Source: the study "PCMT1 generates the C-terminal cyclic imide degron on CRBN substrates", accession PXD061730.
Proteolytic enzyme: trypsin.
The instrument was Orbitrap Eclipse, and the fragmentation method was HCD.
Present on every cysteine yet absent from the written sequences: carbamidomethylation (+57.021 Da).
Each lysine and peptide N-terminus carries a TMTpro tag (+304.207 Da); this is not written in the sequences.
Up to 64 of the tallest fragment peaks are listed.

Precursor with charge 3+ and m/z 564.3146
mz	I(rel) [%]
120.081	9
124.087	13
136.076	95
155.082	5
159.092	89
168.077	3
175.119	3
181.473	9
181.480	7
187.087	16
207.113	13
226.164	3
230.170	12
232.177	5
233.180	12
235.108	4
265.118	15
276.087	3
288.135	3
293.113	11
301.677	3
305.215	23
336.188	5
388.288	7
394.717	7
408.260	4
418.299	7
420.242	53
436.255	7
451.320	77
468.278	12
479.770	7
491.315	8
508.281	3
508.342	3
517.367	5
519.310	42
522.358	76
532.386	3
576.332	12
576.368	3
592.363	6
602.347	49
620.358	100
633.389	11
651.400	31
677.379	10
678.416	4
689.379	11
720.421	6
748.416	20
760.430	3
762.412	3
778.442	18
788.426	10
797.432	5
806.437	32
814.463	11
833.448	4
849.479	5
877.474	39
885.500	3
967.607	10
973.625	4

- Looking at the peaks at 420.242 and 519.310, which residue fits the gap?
  The spacing of 99.068 matches valine (V), whose residue mass is 99.068.

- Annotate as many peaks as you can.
  451.320: y1
226.164: y1^2
522.358: y2
651.400: y3
814.463: y4
885.500: y5
420.242: b1
519.310: b2
620.358: b3
806.437: b4
877.474: b5
633.389: y3-18
797.432: y4-17
602.347: b3-18
788.426: b4-18
491.315: a2
592.363: a3
778.442: a4
849.479: a5
207.113: internal AY-28
235.108: internal AY
265.118: internal YE-28
288.135: internal TW
293.113: internal YE
136.076: imm. Y
159.092: imm. W
305.215: cleaved tag

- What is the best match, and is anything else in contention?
  DVTWAYEAK (99%)

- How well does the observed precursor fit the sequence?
  Calc. m/z 564.3147, error -0.2 ppm.